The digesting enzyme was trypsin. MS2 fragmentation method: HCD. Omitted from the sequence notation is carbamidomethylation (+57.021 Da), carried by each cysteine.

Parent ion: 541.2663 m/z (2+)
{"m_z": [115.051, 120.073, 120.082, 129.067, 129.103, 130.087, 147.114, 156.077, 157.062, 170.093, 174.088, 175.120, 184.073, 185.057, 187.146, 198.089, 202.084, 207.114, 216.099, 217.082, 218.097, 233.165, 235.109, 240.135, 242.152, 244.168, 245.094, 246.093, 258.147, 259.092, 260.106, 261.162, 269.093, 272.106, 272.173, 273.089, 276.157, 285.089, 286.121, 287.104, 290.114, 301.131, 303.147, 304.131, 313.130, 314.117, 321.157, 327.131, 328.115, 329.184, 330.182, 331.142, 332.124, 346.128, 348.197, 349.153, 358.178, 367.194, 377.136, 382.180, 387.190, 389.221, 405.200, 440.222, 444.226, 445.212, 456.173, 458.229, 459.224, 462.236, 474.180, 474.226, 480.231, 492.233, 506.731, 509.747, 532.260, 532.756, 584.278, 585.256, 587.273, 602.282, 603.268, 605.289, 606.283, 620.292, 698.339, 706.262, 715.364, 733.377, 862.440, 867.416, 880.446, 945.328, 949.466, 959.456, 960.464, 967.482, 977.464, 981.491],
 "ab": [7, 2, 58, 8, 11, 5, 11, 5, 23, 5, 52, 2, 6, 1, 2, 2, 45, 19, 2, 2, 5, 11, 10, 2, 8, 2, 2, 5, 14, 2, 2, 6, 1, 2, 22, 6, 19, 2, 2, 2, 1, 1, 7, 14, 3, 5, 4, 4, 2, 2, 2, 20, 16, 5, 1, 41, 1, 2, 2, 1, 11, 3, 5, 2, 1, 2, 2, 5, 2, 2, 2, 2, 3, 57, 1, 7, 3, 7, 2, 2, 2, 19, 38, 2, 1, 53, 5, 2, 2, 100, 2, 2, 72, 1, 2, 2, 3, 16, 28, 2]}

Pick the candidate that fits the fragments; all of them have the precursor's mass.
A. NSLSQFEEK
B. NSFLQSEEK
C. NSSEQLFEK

B. Looking at matched b and y ions, we get 6 for A, 12 for B and 5 for C.

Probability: 99%
Fragment assignments: F immonium 120.08 | y1-H2O 129.10 | y1-NH3 130.09 | y1 147.11 | a2 174.09 | b2-H2O 184.07 | b2-NH3 185.06 | QS-H2O internal 198.09 | b2 202.08 | SF-CO internal 207.11 | QS internal 216.10 | SE internal 217.08 | FL-CO internal 233.17 | SF internal 235.11 | LQ internal 242.15 | y2-H2O 258.15 | EE internal 259.09 | FL internal 261.16 | y2 276.16 | a3 321.16 | SEE-H2O internal 328.12 | LQS internal 329.18 | SFL-H2O internal 330.18 | b3-H2O 331.14 | b3-NH3 332.12 | SEE internal 346.13 | SFL internal 348.20 | b3 349.15 | y6(2+) 367.19 | y3-H2O 387.19 | FLQ internal 389.22 | y3 405.20 | b4-H2O 444.23 | b4-NH3 445.21 | LQSE internal 458.23 | b4 462.24 | y4-H2O 474.23 | y4 492.23 | precursor-H2O(2+) 532.26 | precursor-NH3(2+) 532.76 | y5-H2O 602.28 | y5-NH3 603.27 | y5 620.29 | y6-H2O 715.36 | y6 733.38 | y7-H2O 862.44 | y7 880.45 | y8-H2O 949.47 | y8 967.48